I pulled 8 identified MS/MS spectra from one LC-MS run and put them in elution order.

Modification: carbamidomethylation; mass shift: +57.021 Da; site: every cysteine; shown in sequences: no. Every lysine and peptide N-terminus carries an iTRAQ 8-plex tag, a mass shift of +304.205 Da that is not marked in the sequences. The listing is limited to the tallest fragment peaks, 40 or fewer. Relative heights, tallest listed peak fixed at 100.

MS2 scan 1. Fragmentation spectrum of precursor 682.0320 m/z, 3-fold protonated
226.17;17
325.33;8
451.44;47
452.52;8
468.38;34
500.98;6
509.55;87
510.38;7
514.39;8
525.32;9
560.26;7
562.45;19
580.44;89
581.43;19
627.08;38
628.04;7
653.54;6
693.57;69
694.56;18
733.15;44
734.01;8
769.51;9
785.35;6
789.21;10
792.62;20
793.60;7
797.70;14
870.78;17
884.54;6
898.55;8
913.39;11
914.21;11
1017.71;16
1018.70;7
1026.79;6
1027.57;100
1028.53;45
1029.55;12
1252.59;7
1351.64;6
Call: YGPM[+15.9949]EEPQVIEK
Posterior probability: 99%
Other candidates: none found
Annotation:
226.17;17 (y(1) 2+)
325.33;8 (?)
451.44;47 (y(1))
452.52;8 (y(1) isotope)
468.38;34 (b(1))
500.98;6 (?)
509.55;87 (y(6) 2+)
510.38;7 (?)
514.39;8 (b(6) 2+)
525.32;9 (b(2))
560.26;7 (?)
562.45;19 (y(2)-H2O)
580.44;89 (y(2))
581.43;19 (y(2) isotope)
627.08;38 (b(8) 2+)
628.04;7 (?)
653.54;6 (?)
693.57;69 (y(3))
694.56;18 (y(3) isotope)
733.15;44 (b(10) 2+)
734.01;8 (?)
769.51;9 (b(4))
785.35;6 (?)
789.21;10 (y(11) 2+)
792.62;20 (y(4))
793.60;7 (y(4) isotope)
797.70;14 (b(11) 2+)
870.78;17 (?)
884.54;6 (?)
898.55;8 (b(5))
913.39;11 (?)
914.21;11 (?)
1017.71;16 (y(6))
1018.70;7 (y(6) isotope)
1026.79;6 (?)
1027.57;100 (b(6))
1028.53;45 (b(6) isotope)
1029.55;12 (?)
1252.59;7 (b(8))
1351.64;6 (b(9))

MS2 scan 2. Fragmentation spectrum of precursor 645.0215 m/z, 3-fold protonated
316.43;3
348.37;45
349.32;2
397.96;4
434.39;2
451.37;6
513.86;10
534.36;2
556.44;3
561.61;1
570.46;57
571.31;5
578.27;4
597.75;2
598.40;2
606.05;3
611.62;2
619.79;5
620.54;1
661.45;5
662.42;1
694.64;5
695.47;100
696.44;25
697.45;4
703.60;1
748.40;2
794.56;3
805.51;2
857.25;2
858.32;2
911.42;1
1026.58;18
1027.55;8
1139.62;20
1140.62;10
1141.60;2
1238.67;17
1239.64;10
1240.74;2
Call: ENLSYDLVPM[+15.9949]K
Posterior probability: 99%
Other candidates: none found
Annotation:
316.43;3 (?)
348.37;45 (y(3) 2+)
349.32;2 (?)
397.96;4 (y(4) 2+)
434.39;2 (?)
451.37;6 (y(1))
513.86;10 (b(6) 2+)
534.36;2 (?)
556.44;3 (?)
561.61;1 (?)
570.46;57 (b(7) 2+)
571.31;5 (?)
578.27;4 (?)
597.75;2 (?)
598.40;2 (y(2))
606.05;3 (?)
611.62;2 (?)
619.79;5 (b(8) 2+)
620.54;1 (?)
661.45;5 (b(3))
662.42;1 (b(3) isotope)
694.64;5 (?)
695.47;100 (y(3))
696.44;25 (y(3) isotope)
697.45;4 (?)
703.60;1 (?)
748.40;2 (b(4))
794.56;3 (y(4))
805.51;2 (?)
857.25;2 (?)
858.32;2 (?)
911.42;1 (?)
1026.58;18 (b(6))
1027.55;8 (b(6) isotope)
1139.62;20 (b(7))
1140.62;10 (b(7) isotope)
1141.60;2 (?)
1238.67;17 (b(8))
1239.64;10 (b(8) isotope)
1240.74;2 (?)

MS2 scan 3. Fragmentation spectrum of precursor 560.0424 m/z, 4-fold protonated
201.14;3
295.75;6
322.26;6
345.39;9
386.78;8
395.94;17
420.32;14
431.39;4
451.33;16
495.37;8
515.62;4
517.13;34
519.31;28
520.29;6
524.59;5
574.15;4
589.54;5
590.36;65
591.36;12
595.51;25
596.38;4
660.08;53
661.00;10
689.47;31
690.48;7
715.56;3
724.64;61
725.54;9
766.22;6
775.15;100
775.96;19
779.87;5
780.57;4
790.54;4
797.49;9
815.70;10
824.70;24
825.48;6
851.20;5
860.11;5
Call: DVAVTEEVTQAVCEARR
Posterior probability: 99%
Other candidates: none found
Annotation:
201.14;3 (?)
295.75;6 (?)
322.26;6 (?)
345.39;9 (b(4) 2+)
386.78;8 (?)
395.94;17 (y(6) 2+ or b(5) 2+)
420.32;14 (b(1))
431.39;4 (y(7) 2+)
451.33;16 (?)
495.37;8 (y(8) 2+)
515.62;4 (?)
517.13;34 (y(13) 3+)
519.31;28 (b(2))
520.29;6 (b(2) isotope)
524.59;5 (?)
574.15;4 (?)
589.54;5 (?)
590.36;65 (b(3))
591.36;12 (b(3) isotope)
595.51;25 (y(10) 2+)
596.38;4 (?)
660.08;53 (y(11) 2+)
661.00;10 (?)
689.47;31 (b(4))
690.48;7 (b(4) isotope)
715.56;3 (?)
724.64;61 (b(11) 2+ or y(12) 2+)
725.54;9 (?)
766.22;6 (?)
775.15;100 (y(13) 2+)
775.96;19 (?)
779.87;5 (?)
780.57;4 (?)
790.54;4 (?)
797.49;9 (?)
815.70;10 (y(14)-H2O 2+)
824.70;24 (y(14) 2+)
825.48;6 (?)
851.20;5 (?)
860.11;5 (y(15) 2+)

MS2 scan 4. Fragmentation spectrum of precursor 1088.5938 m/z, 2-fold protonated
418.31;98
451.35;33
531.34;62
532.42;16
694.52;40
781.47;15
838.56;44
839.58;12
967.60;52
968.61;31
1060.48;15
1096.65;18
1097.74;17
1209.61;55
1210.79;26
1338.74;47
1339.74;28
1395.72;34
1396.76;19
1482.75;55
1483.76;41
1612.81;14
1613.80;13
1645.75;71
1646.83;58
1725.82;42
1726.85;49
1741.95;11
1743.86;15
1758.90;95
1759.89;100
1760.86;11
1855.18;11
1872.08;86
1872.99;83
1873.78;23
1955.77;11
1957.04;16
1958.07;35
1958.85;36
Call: IIYSGEELECNLK
Posterior probability: 99%
Other candidates: none found
Annotation:
418.31;98 (b(1))
451.35;33 (y(1))
531.34;62 (b(2))
532.42;16 (b(2) isotope)
694.52;40 (b(3))
781.47;15 (b(4))
838.56;44 (b(5) or y(4))
839.58;12 (?)
967.60;52 (y(5) or b(6))
968.61;31 (?)
1060.48;15 (?)
1096.65;18 (b(7))
1097.74;17 (?)
1209.61;55 (y(7))
1210.79;26 (y(7) isotope)
1338.74;47 (y(8))
1339.74;28 (y(8) isotope)
1395.72;34 (y(9))
1396.76;19 (y(9) isotope)
1482.75;55 (y(10))
1483.76;41 (y(10) isotope)
1612.81;14 (b(11))
1613.80;13 (b(11) isotope)
1645.75;71 (y(11))
1646.83;58 (y(11) isotope)
1725.82;42 (b(12))
1726.85;49 (b(12) isotope)
1741.95;11 (y(12)-NH3)
1743.86;15 (?)
1758.90;95 (y(12))
1759.89;100 (y(12) isotope)
1760.86;11 (?)
1855.18;11 (?)
1872.08;86 (?)
1872.99;83 (?)
1873.78;23 (?)
1955.77;11 (?)
1957.04;16 (?)
1958.07;35 (?)
1958.85;36 (?)

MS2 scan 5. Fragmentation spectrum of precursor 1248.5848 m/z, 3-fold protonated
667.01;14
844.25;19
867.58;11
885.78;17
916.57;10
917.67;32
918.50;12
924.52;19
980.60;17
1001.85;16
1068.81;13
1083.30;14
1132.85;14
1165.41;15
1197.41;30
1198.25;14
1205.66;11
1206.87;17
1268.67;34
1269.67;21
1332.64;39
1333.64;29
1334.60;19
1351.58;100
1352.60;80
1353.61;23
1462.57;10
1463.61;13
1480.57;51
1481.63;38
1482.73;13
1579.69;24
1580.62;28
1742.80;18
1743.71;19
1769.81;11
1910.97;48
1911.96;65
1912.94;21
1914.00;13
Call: LCM[+15.9949]AALSHQPQEFPAYVEPTNDEICEAFR
Posterior probability: 90%
Other candidates: none found
Annotation:
667.01;14 (b(9) 2+)
844.25;19 (b(12) 2+)
867.58;11 (b(5))
885.78;17 (?)
916.57;10 (?)
917.67;32 (b(13) 2+)
918.50;12 (?)
924.52;19 (y(7))
980.60;17 (b(6))
1001.85;16 (b(15) 2+)
1068.81;13 (?)
1083.30;14 (b(16) 2+)
1132.85;14 (b(17) 2+)
1165.41;15 (?)
1197.41;30 (b(18) 2+)
1198.25;14 (?)
1205.66;11 (?)
1206.87;17 (y(20) 2+)
1268.67;34 (?)
1269.67;21 (?)
1332.64;39 (b(9))
1333.64;29 (b(9) isotope)
1334.60;19 (?)
1351.58;100 (y(11))
1352.60;80 (y(11) isotope)
1353.61;23 (?)
1462.57;10 (y(12)-H2O)
1463.61;13 (y(12)-NH3)
1480.57;51 (y(12))
1481.63;38 (y(12) isotope)
1482.73;13 (?)
1579.69;24 (y(13))
1580.62;28 (y(13) isotope)
1742.80;18 (y(14))
1743.71;19 (y(14) isotope)
1769.81;11 (?)
1910.97;48 (y(16))
1911.96;65 (y(16) isotope)
1912.94;21 (?)
1914.00;13 (?)

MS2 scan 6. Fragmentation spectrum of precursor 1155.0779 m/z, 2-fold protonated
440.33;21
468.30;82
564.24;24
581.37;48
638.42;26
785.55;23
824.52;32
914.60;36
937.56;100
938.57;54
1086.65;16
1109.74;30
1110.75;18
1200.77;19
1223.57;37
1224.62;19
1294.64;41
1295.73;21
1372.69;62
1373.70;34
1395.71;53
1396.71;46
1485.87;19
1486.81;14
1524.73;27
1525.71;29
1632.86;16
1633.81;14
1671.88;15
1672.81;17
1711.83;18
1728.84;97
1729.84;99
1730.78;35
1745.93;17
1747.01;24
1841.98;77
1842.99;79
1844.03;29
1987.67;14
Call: YIGFETANGDIFICTQR
Posterior probability: 99%
Other candidates: none found
Annotation:
440.33;21 (a(1))
468.30;82 (b(1))
564.24;24 (y(4))
581.37;48 (b(2))
638.42;26 (b(3))
785.55;23 (b(4))
824.52;32 (y(6))
914.60;36 (b(5))
937.56;100 (y(7))
938.57;54 (y(7) isotope)
1086.65;16 (b(7))
1109.74;30 (y(9))
1110.75;18 (y(9) isotope)
1200.77;19 (b(8))
1223.57;37 (y(10))
1224.62;19 (y(10) isotope)
1294.64;41 (y(11))
1295.73;21 (y(11) isotope)
1372.69;62 (b(10))
1373.70;34 (b(10) isotope)
1395.71;53 (y(12))
1396.71;46 (y(12) isotope)
1485.87;19 (b(11))
1486.81;14 (b(11) isotope)
1524.73;27 (y(13))
1525.71;29 (y(13) isotope)
1632.86;16 (b(12))
1633.81;14 (b(12) isotope)
1671.88;15 (y(14))
1672.81;17 (y(14) isotope)
1711.83;18 (y(15)-NH3)
1728.84;97 (y(15))
1729.84;99 (y(15) isotope)
1730.78;35 (?)
1745.93;17 (b(13))
1747.01;24 (?)
1841.98;77 (y(16))
1842.99;79 (y(16) isotope)
1844.03;29 (?)
1987.67;14 (?)

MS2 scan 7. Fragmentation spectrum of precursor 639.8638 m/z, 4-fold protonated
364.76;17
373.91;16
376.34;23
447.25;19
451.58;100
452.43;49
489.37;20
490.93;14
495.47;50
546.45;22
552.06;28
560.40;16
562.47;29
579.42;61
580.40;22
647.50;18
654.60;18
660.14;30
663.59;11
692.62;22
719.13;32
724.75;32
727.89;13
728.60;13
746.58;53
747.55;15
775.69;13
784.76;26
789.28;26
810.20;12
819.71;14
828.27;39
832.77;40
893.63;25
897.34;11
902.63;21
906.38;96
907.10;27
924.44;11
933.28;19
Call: ALASVFSEESELSPLLQK
Posterior probability: 99%
Other candidates: none found
Annotation:
364.76;17 (?)
373.91;16 (?)
376.34;23 (b(1))
447.25;19 (?)
451.58;100 (y(1))
452.43;49 (?)
489.37;20 (b(2))
490.93;14 (?)
495.47;50 (y(6) 2+)
546.45;22 (?)
552.06;28 (y(7) 2+)
560.40;16 (b(3))
562.47;29 (y(2)-NH3)
579.42;61 (y(2))
580.40;22 (y(2) isotope)
647.50;18 (b(4))
654.60;18 (b(10)-H2O 2+)
660.14;30 (y(9) 2+)
663.59;11 (b(10) 2+)
692.62;22 (y(3))
719.13;32 (b(11)-H2O 2+)
724.75;32 (y(10) 2+)
727.89;13 (b(11) 2+)
728.60;13 (?)
746.58;53 (b(5))
747.55;15 (b(5) isotope)
775.69;13 (b(12)-H2O 2+)
784.76;26 (b(12) 2+)
789.28;26 (y(11) 2+)
810.20;12 (?)
819.71;14 (?)
828.27;39 (b(13) 2+)
832.77;40 (y(12) 2+)
893.63;25 (b(6))
897.34;11 (?)
902.63;21 (y(5))
906.38;96 (y(13) 2+)
907.10;27 (?)
924.44;11 (?)
933.28;19 (b(15) 2+)

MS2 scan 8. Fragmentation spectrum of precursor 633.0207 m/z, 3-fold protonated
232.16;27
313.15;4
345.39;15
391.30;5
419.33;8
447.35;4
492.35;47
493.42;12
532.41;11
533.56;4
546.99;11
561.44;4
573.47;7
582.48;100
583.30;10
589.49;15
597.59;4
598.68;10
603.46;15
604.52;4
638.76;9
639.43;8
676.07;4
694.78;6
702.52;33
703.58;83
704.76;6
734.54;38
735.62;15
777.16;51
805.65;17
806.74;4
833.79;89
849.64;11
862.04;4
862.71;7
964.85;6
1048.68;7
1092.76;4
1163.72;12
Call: NLGLFDQALEFLGR
Posterior probability: 99%
Other candidates: none found
Annotation:
232.16;27 (y(2))
313.15;4 (?)
345.39;15 (y(3))
391.30;5 (a(1))
419.33;8 (b(1))
447.35;4 (?)
492.35;47 (y(4))
493.42;12 (y(4) isotope)
532.41;11 (b(2))
533.56;4 (b(2) isotope)
546.99;11 (b(7) 2+)
561.44;4 (a(3))
573.47;7 (b(8)-H2O 2+)
582.48;100 (b(8) 2+)
583.30;10 (?)
589.49;15 (b(3))
597.59;4 (?)
598.68;10 (y(10) 2+)
603.46;15 (y(5)-H2O)
604.52;4 (y(5)-H2O isotope)
638.76;9 (b(9) 2+)
639.43;8 (?)
676.07;4 (?)
694.78;6 (?)
702.52;33 (b(4))
703.58;83 (b(10) 2+)
704.76;6 (?)
734.54;38 (y(6))
735.62;15 (y(6) isotope)
777.16;51 (b(11) 2+)
805.65;17 (y(7))
806.74;4 (y(7) isotope)
833.79;89 (b(12) 2+)
849.64;11 (b(5))
862.04;4 (b(13) 2+)
862.71;7 (?)
964.85;6 (?)
1048.68;7 (y(9))
1092.76;4 (b(7))
1163.72;12 (b(8))

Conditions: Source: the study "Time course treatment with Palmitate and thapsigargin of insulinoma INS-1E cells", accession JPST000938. Source species: Rattus rattus. Sample details: material: INS-1E insulinoma cells; strain: INS-1E. Cleaved with trypsin. Acquisition: CID on LTQ Orbitrap Velos. Fragment masses are of low resolution, good to about 0.5 m/z.